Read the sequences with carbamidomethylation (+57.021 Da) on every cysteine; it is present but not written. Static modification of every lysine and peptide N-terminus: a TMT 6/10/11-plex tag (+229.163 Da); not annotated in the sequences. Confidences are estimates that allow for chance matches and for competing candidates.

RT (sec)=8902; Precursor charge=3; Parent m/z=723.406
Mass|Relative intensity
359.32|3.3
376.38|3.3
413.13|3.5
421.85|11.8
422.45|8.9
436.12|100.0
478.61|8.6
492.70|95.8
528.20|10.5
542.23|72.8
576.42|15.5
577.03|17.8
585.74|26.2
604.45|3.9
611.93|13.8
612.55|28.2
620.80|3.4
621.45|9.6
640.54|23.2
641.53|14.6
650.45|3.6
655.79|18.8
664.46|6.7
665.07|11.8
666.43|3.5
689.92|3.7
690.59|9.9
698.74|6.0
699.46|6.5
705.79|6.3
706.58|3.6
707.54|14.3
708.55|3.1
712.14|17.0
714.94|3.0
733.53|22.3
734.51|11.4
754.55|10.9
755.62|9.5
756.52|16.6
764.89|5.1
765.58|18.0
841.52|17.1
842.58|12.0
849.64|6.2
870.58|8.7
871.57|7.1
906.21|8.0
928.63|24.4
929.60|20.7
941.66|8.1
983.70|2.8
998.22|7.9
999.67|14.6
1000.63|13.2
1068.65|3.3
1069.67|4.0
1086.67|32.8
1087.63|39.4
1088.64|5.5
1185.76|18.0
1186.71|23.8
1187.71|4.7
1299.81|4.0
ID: LFNEHLVSASSNPALALR
Est. probability: 99%
Close rivals: n/a
Chemical formula: C94[13C]4H159N26[15N]O28; Share of listed intensity explained: 55%; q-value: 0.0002
What each peak is:
359.32	y3
640.54	y6
754.55	y7
841.52	y8
928.63	y9
999.67	y10
1086.67	y11
1185.76	y12
604.45	b3
733.53	b4
870.58	b5
436.12	b5++
983.70	b6
492.70	b6++
542.23	b7++
585.74	b8++
664.46	b10++
1068.65	y11-H2O
1069.67	y11-NH3
611.93	b9-H2O++
576.42	a3
734.51	b4 13C

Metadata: This sample is of Homo sapiens origin. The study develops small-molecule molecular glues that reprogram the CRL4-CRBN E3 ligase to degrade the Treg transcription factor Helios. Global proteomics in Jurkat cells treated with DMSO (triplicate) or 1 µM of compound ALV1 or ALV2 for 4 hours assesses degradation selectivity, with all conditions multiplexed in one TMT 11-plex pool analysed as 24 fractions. The sample: run type: fraction series; strain: Jurkat; material: cells; health: T-cell acute lymphoblastic leukemia cell line; time: 4 hours; tmt channels: vehicle (DMSO) x3, ALV1 1 µM, ALV2 1 µM; fraction: 24. The sample was digested using trypsin. Mass spectrometer: Orbitrap Fusion Lumos. Fragmentation method: CID. Low-resolution MS/MS; allow 0.5 m/z on fragment masses.